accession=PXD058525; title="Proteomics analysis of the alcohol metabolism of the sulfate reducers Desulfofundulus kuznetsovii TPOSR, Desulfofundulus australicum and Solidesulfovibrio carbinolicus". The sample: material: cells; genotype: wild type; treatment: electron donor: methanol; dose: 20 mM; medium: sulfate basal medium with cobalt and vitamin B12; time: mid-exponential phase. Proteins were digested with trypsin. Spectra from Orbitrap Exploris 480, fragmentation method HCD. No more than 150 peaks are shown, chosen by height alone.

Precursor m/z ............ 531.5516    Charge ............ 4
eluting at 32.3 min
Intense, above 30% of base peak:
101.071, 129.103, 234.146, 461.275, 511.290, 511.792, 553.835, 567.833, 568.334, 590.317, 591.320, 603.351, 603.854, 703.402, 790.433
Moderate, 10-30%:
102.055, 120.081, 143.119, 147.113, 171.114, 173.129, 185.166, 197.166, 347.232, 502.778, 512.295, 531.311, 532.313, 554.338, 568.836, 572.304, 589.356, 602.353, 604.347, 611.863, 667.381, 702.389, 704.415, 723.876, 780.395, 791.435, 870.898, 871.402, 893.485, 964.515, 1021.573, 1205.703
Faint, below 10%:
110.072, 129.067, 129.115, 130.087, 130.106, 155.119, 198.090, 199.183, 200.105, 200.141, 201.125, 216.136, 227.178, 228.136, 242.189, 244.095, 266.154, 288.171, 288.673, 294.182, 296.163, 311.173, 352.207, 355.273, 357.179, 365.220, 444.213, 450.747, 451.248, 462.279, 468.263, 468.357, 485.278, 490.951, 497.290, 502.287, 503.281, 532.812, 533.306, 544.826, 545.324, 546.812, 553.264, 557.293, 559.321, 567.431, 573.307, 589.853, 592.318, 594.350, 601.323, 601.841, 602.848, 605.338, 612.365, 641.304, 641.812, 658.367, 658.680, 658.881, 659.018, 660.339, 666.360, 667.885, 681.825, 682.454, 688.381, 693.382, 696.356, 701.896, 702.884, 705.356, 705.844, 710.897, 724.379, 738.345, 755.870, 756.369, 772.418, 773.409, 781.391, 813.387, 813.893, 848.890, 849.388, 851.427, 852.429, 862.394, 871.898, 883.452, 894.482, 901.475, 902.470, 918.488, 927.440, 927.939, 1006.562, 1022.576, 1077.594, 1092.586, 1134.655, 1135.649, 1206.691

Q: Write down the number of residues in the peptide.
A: Number of residues: 19.

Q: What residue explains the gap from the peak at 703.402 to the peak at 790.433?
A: Gap: 87.031 | Match: serine (S) | Residue mass: 87.032

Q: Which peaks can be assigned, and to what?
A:
- b9^2, 511.290
- y5, 590.317
- y1-H2O, 129.103
- b10^2, 567.833
- y7, 790.433
- b11^2, 603.351
- b9^2 13C, 511.792
- Q immonium, 101.071
- y6, 703.402
- b10^2 13C, 568.334
- b11^2 13C, 603.854
- y5 13C, 591.320
- y2, 234.146
- y4, 461.275
- y7 13C, 791.435
- y5-H2O, 572.304
- y1, 147.113
- b9-NH3^2, 502.778
- internal SL-CO, 173.129
- E immonium, 102.055
- b13-NH3^2, 702.389
- b9^2 13C2, 512.295
- b11, 1205.703
- b12^2, 667.381
- b10^2 13C2, 568.836
- b9, 1021.573
- y3, 347.232
- b13-H2O^2, 701.896
- y8-H2O^2, 450.747
- y1-NH3, 130.087
- b9 13C, 1022.576
- internal LEN, 357.179
- internal EN, 244.095
- y8-NH3, 901.475
- y7-H2O, 772.418
- y5-H2O 13C, 573.307
- internal II-CO, 199.183
- b2, 242.189
- b13^2, 710.897
- b12^2 13C, 667.885
- internal SL, 201.125
- b10, 1134.655
- b4, 468.357
- b3, 355.273
- b9-H2O^2, 502.287
- b5, 567.431
- y4 13C, 462.279
- H immonium, 110.072
- y2-H2O, 216.136
- internal NL-CO, 200.141
- b10-NH3^2, 559.321
- internal NL, 228.136
- y6^2, 352.207
- internal II, 227.178
- b13-NH3^2 13C, 702.884
- b6, 682.454
- internal SLEN, 444.213
- b11-H2O^2, 594.350
- b9-NH3^2 13C, 503.281
- y1-H2O 13C, 130.106
- y8, 918.488
- b10 13C, 1135.649
- y8-H2O^2 13C, 451.248
- internal AQ, 200.105
- y7-NH3, 773.409

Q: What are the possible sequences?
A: KIILVDHSDLAQSLENLSK - 0.99